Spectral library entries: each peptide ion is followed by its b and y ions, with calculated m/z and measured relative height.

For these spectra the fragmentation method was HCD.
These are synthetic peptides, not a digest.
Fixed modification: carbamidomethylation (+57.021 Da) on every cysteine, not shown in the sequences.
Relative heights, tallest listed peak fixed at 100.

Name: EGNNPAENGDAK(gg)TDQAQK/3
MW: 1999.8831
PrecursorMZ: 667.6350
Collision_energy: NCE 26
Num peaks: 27
147.113 3 y1
275.171 2 y2
301.114 3 b3
346.208 2 y3
415.157 7 b4
466.743 6 y7^2+
474.267 3 y4
502.262 7 y8^2+
559.775 1 y9^2+
583.247 1 b6
588.286 5 y10^2+
589.294 5 y5
645.308 12 y11^2+
656.282 26 b12^2+
690.342 15 y6
709.829 11 y12^2+
712.290 2 b7
745.348 11 y13^2+
793.874 100 y14^2+
850.895 8 y15^2+
907.917 2 y16^2+
927.896 1 b17^2+
932.480 2 y7
936.428 2 y17^2+
998.381 2 b10
1003.517 2 y8
1069.418 1 b11

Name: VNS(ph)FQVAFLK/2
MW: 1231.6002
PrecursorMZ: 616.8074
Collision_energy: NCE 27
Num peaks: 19
147.113 51 y1
214.119 79 b2
260.197 51 y2
353.218 3 y6^2+
381.117 20 b3
407.265 56 y3
426.753 3 y7^2+
478.302 100 y4
528.185 4 b4
567.273 47 y9^2+
577.371 74 y5
656.244 15 b5
705.429 77 y6
755.312 3 b6
826.349 3 b7
852.498 60 y7
973.418 7 b8
1019.496 84 y8
1133.539 27 y9

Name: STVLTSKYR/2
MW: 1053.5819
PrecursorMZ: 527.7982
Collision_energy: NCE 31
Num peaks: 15
175.119 10 y1
189.087 27 b2
288.155 24 b3
327.682 7 y5^2+
338.182 6 y2
384.224 35 y6^2+
401.239 8 b4
433.758 45 y7^2+
466.277 9 y3
484.282 21 y8^2+
502.287 3 b5
553.309 38 y4
654.357 100 y5
767.441 92 y6
866.509 39 y7

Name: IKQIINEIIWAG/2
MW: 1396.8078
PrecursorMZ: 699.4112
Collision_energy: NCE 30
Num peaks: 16
147.076 8 y2
333.156 37 y3
370.245 5 b3
420.253 22 b7^2+
446.240 2 y4
476.795 14 b8^2+
483.329 17 b4
533.337 7 b9^2+
596.413 20 b5
626.377 26 b10^2+
661.895 6 b11^2+
710.456 5 b6
839.499 66 b7
952.583 83 b8
1065.667 100 b9
1251.746 2 b10

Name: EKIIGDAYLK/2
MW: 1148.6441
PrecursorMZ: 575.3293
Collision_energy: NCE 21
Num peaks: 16
147.113 11 y1
258.145 23 b2
260.197 5 y2
371.229 50 b3
423.260 2 y3
446.761 2 y8^2+
484.313 20 b4
494.297 16 y4
510.808 22 y9^2+
609.324 5 y5
656.361 7 b6
666.346 80 y6
779.430 84 y7
890.462 3 b8
892.514 100 y8
1003.546 9 b9

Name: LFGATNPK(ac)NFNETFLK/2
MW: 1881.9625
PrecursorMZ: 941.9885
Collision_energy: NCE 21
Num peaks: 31
147.113 5 y1
260.197 5 y2
261.160 3 b2
318.181 6 b3
389.218 5 b4
407.265 8 y3
490.266 7 b5
508.313 7 y4
604.309 30 b6
640.338 19 y10^2+
697.359 9 y11^2+
701.362 2 b7
747.883 11 y12^2+
751.398 11 y6
783.402 5 y13^2+
811.912 35 y14^2+
871.467 7 b8
885.446 9 y15^2+
898.467 10 y7
985.510 2 b9
1012.510 16 y8
1132.579 3 b10
1182.615 5 y9
1279.668 100 y10
1375.664 3 b12
1393.711 27 y11
1476.712 3 b13
1494.759 14 y12
1622.817 3 y14
1623.780 2 b14
1736.864 2 b15

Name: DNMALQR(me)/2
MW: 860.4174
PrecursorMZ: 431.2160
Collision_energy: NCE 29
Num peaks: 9
189.135 64 y1
230.077 73 b2
316.681 3 y5^2+
317.193 30 y2
361.118 8 b3
430.277 100 y3
432.155 2 b4
501.314 98 y4
632.355 52 y5